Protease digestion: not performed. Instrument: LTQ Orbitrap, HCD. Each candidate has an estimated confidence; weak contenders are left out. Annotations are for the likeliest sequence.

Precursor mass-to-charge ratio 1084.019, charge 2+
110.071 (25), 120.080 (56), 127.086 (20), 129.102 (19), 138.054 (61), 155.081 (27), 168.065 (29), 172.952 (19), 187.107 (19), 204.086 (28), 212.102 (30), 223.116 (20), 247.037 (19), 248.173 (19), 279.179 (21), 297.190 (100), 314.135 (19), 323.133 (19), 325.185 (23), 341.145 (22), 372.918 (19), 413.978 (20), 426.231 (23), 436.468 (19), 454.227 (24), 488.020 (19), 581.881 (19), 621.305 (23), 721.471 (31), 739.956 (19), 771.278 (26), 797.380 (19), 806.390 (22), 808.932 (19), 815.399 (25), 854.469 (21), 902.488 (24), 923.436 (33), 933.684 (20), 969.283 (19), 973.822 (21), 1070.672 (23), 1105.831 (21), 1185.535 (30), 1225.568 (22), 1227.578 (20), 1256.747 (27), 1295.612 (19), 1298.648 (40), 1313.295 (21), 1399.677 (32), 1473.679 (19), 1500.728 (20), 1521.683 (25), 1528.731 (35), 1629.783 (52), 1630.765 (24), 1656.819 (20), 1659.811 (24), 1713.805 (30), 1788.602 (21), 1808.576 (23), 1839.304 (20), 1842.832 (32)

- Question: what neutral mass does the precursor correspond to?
  2166.023 Da = 2 × (m/z − 1.00728).

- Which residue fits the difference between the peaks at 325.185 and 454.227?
  Taking the difference yields 129.042, in agreement with glutamate (E), residue mass 129.043.

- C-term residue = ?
  A, that is, alanine.

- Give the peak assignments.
  imm F at 120.080 | a2 at 127.086 | b2 at 155.081 | b3 at 212.102 | a4 at 297.190 | b4 at 325.185 | a5 at 426.231 | b5 at 454.227 | b7-H2O at 621.305 | b16-H2O++ at 806.390 | b16++ at 815.399 | b18-H2O++ at 923.436 | y11 at 1225.568 | b13 at 1298.648 | b14 at 1399.677 | b15 at 1500.728 | y14 at 1528.731 | b16 at 1629.783 | y16 at 1713.805 | y17 at 1842.832

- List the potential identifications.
  1. GPGIEGQGVFREATTEFSVDA 99%

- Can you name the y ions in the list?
  y11, y14, y16 and y17.